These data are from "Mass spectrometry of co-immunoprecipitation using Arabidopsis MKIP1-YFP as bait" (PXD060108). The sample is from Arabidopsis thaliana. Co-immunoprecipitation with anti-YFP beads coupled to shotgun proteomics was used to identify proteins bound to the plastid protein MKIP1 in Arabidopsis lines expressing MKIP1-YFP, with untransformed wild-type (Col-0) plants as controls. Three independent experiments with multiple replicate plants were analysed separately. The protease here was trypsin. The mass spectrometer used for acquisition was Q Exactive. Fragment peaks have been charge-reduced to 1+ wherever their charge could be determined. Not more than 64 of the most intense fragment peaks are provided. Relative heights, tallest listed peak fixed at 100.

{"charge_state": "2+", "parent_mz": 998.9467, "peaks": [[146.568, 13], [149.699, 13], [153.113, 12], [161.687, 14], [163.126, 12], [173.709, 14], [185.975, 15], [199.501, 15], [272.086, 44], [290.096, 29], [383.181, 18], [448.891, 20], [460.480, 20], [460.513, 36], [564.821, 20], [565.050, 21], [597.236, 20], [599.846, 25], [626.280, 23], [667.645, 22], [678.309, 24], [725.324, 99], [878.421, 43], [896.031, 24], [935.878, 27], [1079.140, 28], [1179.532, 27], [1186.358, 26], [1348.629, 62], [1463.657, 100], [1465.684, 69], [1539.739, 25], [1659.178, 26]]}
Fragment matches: {"678.309": "y6", "878.421": "y8 +SI", "1348.629": "y13", "1463.657": "y14 +D", "290.096": "b3 +DSS", "272.086": "b3-H2O"}
Candidate: DSSMLDGLDNASIEMEAAK
Probability: 0.90
Modified residues: none; Chemical formula: C80H133N21O34S2; Intensity explained: 31%; Bond coverage: 5 of 18; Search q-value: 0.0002